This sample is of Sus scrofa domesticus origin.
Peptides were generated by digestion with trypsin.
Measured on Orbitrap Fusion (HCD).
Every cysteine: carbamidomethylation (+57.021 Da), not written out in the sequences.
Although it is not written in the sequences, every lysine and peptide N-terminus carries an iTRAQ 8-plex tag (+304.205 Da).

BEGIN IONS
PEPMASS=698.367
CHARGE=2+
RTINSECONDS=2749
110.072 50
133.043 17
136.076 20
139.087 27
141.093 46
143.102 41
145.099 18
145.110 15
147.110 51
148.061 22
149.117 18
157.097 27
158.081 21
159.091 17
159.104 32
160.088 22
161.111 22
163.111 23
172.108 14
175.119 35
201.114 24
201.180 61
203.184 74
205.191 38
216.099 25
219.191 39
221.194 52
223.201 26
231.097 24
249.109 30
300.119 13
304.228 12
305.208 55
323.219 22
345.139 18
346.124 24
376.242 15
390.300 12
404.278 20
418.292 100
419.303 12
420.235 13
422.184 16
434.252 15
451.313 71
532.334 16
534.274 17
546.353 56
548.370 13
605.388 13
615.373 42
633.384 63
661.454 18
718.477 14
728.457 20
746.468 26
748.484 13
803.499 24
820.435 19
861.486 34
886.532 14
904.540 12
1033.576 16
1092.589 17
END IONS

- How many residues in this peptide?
  Its length is 10 residues.

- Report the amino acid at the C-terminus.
  Glutamate [E].

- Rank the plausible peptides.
  LQSIGTENTE
Confidence in the match: 0.99
Could also be: none

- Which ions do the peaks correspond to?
  418.292	b1
633.384	b3
546.353	b2
615.373	b3-H2O
249.109	y2
746.468	b4
346.124	y3-NH3
803.499	b5
231.097	y2-H2O
148.061	y1
728.457	b4-H2O
345.139	y3-H2O
1033.576	b7
886.532	b6-H2O
718.477	a4
605.388	a3
904.540	b6
390.300	a1

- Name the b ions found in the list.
  b1, b2, b3, b4, b5, b6 and b7.

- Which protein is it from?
  Fructose-bisphosphate aldolase (ALDOA, A0A8D1HN75), residues 216 to 225; number of other genes with the same peptide: 3.

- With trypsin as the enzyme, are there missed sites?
  The peptide contains none.